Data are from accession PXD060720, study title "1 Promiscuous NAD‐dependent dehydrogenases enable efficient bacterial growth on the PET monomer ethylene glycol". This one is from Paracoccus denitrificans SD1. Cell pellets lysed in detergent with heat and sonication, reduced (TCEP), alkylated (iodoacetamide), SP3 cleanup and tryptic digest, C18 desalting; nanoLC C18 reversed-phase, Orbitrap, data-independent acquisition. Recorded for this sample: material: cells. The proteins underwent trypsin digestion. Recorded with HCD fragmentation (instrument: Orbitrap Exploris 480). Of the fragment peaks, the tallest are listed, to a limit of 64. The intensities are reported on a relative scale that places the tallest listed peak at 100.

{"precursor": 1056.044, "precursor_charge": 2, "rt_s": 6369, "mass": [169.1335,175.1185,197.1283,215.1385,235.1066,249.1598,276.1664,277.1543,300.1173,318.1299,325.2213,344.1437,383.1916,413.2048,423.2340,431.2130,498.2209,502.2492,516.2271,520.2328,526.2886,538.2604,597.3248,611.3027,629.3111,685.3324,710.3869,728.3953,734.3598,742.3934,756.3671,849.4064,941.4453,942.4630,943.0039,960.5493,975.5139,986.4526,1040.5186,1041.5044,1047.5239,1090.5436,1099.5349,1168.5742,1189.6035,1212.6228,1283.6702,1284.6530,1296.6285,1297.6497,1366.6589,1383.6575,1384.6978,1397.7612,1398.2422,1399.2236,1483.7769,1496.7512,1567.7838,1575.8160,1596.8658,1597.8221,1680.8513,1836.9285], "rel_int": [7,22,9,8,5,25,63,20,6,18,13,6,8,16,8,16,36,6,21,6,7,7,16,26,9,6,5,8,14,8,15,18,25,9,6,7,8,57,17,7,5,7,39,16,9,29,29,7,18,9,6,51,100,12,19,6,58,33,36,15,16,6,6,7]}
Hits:
1. SETLLALSQQVNAAFDFTR	99%
Modifications: none; Chemical formula: C93H147N25O31; Theoretical neutral mass: 2110.0695 Da; Cleavages seen: 15 of 18; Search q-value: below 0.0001; Protein match: GTPase Era (era, A1AZ38); Position in protein: 131-149; Protein's organism: Paracoccus denitrificans; Precursor neutral mass: 2110.073 Da; Stretches of unproven order: S1-T3, N12-A13
Assignments: 175.1185 -> y1+, 276.1664 -> y2+, 423.2340 -> y3+, 538.2604 -> y4+, 685.3324 -> y5+, 756.3671 -> y6+, 941.4453 -> y8+, 1040.5186 -> y9+, 1168.5742 -> y10+, 1296.6285 -> y11+, 1383.6575 -> y12+, 1496.7512 -> y13+, 1567.7838 -> y14+, 318.1299 -> b3+, 431.2130 -> b4+, 300.1173 -> b3-H2O+, 413.2048 -> b4-H2O+, 526.2886 -> b5-H2O+, 597.3248 -> b6-H2O+, 1047.5239 -> prec-NH3++